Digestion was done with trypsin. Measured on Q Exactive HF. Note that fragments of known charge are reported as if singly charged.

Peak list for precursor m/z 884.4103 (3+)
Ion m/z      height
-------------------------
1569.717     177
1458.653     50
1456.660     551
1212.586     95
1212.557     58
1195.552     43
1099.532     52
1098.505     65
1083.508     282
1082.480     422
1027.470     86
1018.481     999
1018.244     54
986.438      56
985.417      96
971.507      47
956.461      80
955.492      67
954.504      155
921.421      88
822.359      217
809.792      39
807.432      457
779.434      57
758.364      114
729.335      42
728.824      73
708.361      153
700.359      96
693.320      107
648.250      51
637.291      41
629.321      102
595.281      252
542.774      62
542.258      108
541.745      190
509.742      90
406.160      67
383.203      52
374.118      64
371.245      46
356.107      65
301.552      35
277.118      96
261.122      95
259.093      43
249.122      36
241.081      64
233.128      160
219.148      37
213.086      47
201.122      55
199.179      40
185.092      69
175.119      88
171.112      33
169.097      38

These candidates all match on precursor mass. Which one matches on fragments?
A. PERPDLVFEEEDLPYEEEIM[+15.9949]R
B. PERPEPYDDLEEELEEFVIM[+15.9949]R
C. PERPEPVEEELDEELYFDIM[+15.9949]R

Candidate A.

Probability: 99%
Annotated peaks: 175.119: y1, 185.092: PD-28 internal, 213.086: PD internal, 233.128: PY-28 internal, 241.081: EE-18 internal, 249.122: FE-28 internal, 259.093: EE internal, 261.122: PY internal, 277.118: FE internal, 356.107: EED-18 internal, 374.118: EED internal, 383.203: b3, 406.160: FEE internal, 509.742: y8-64(2+), 541.745: y8(2+), 595.281: b5, 629.321: y5-64, 648.250: PYEEE internal, 693.320: y5, 708.361: b6, 728.824: b12(2+), 758.364: y6-64, 779.434: a7, 807.432: b7, 822.359: y6, 954.504: b8, 985.417: y7, 1018.481: y8-64, 1082.480: y8, 1195.552: y9, 1212.586: b10, 1456.660: b12, 1569.717: b13